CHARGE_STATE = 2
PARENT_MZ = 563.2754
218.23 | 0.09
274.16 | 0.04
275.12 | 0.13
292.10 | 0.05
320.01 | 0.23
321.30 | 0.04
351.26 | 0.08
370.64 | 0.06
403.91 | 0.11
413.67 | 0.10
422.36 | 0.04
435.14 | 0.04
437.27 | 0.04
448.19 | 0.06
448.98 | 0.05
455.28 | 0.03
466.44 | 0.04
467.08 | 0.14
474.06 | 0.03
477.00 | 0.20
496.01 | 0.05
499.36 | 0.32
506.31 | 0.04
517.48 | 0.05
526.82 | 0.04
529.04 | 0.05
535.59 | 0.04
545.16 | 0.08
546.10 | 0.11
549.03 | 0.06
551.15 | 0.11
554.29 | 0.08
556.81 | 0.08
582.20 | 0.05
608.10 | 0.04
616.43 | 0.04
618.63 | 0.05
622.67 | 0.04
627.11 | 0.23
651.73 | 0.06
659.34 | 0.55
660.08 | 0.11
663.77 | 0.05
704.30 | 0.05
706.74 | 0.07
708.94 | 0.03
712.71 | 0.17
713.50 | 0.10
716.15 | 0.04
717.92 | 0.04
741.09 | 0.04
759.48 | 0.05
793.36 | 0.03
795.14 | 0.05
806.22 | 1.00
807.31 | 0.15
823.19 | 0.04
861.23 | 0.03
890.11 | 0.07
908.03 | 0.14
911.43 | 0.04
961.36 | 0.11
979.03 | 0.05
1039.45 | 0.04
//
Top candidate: DGFFC(cam)PALAK (prob. 99%)
Molecular formula: C52H76N12O14S
Calculated mass: 1124.5325 Da
Precursor mass error: +3.4 ppm
Intensity explained: 53%
Cleavages seen: 6 of 9
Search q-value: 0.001
Precursor neutral mass: 1124.536 Da
Assigned peaks: 218.23 (y2) | 499.36 (y5) | 659.34 (y6) | 806.22 (y7) | 403.91 (y7²⁺) | 477.00 (y8²⁺) | 320.01 (b3) | 467.08 (b4) | 627.11 (b5) | 795.14 (b7) | 961.36 (b9-H2O) | 292.10 (a3) | 554.29 (precursor-H2O²⁺) | 807.31 (y7+i)

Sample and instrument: The sample was taken from Oryza sativa. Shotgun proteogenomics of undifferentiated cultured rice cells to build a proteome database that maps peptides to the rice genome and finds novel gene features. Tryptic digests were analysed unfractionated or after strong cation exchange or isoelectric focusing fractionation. Sample conditions: material: undifferentiated cultured cells; extract: tryptic digest; fraction: IEF fraction 4. The proteins had been digested by trypsin. Recorded on LTQ Orbitrap. MS2 resolution: low (0.5 m/z tolerance).